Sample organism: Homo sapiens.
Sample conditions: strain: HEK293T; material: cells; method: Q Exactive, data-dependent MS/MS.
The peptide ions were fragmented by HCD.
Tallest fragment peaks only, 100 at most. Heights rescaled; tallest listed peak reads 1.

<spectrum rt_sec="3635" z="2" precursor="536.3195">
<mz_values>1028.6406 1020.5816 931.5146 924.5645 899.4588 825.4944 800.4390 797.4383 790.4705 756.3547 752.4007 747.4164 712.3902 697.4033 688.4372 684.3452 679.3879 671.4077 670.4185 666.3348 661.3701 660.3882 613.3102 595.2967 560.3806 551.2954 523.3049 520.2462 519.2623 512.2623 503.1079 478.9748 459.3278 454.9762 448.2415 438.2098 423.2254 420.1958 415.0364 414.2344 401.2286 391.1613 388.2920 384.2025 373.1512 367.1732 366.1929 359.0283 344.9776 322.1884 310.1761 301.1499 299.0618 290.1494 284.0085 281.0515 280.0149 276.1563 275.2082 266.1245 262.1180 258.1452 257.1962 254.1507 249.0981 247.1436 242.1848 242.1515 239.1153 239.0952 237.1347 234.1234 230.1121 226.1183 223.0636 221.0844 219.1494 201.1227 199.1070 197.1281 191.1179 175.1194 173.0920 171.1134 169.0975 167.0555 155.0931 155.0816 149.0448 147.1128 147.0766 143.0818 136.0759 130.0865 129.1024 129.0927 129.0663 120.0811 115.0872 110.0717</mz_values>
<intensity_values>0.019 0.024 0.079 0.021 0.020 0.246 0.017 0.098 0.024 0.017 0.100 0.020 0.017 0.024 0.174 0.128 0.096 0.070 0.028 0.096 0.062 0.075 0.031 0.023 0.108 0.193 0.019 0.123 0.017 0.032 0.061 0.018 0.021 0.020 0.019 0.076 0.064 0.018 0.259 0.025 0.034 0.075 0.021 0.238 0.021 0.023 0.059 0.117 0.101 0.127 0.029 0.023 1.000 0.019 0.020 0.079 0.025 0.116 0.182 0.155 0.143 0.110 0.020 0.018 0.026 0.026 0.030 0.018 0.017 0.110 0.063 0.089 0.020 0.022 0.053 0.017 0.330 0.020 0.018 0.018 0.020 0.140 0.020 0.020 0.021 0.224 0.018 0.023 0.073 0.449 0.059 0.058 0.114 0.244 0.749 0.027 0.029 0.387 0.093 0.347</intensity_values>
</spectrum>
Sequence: FVHQTAIKK 99%
PTMs: none
Formula: C50H82N14O12
Precursor error: +0.7 ppm
Intensity explained: 46%
Measured neutral mass: 1070.624 Da
Order taken from the database: none
Peaks accounted for: 129.10: y1-H2O, 147.11: y1, 120.08: imm. F, 110.07: imm. H, 219.15: a2, 825.49: y7, 130.09: y1-NH3, 384.20: b3, 275.21: y2, 688.44: y6, 684.35: b6, 560.38: y5, 797.44: b7, 666.33: b6-H2O, 438.21: int. HQTA, 671.41: y6-NH3, 366.19: b3-H2O, 512.26: b4, 613.31: b5, 670.42: y6-H2O, 247.14: b2, 414.23: int. QTAI, 301.15: int. QTA, 367.17: int. HQT, 595.30: b5-H2O, 924.56: y8, 459.33: y4, 388.29: y3, 257.20: y2-H2O